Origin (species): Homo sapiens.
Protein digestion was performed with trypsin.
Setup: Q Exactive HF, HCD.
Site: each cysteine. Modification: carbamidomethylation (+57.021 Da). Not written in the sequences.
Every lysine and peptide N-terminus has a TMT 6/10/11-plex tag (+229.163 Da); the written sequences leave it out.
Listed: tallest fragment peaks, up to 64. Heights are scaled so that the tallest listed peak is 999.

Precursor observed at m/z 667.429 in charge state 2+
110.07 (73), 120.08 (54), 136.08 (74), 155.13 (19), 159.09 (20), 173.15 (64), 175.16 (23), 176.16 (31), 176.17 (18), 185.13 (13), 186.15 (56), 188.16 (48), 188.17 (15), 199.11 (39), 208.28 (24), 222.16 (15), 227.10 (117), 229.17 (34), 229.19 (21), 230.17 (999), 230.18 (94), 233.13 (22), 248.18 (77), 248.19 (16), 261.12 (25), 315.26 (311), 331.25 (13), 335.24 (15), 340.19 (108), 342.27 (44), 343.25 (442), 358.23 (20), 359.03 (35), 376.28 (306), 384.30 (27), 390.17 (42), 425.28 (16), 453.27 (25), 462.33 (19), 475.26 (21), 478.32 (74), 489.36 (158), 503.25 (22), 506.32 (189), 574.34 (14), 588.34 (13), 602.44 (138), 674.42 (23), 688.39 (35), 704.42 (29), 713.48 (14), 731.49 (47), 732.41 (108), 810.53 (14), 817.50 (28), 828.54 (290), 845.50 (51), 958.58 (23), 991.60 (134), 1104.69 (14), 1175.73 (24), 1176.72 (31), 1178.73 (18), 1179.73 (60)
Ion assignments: 376.28 -> y1; 489.36 -> y2; 602.44 -> y3; 731.49 -> y4; 828.54 -> y5; 991.60 -> y6; 343.25 -> b1; 506.32 -> b2; 732.41 -> b4; 845.50 -> b5; 958.58 -> b6; 713.48 -> y4-H2O; 810.53 -> y5-H2O; 315.26 -> a1; 478.32 -> a2; 704.42 -> a4; 817.50 -> a5; 199.11 -> int(PE-CO); 227.10 -> int(PE); 233.13 -> int(YP-CO); 261.12 -> int(YP); 340.19 -> int(PEL); 390.17 -> int(YPE); 453.27 -> int(PELL); 503.25 -> int(YPEL); 136.08 -> imm. Y; 230.17 -> whole tag
Ranking:
#1 IYPELLK	99%
Mods: only the fixed ones
Formula: C59[13C]8H110N10[15N]2O15
Explained intensity: 77%
Bond coverage: 6 of 6
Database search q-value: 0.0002
Protein match: Dynein axonemal assembly factor 5 (DNAAF5, Q86Y56)
Species: Homo sapiens
Residues the ladder does not order: none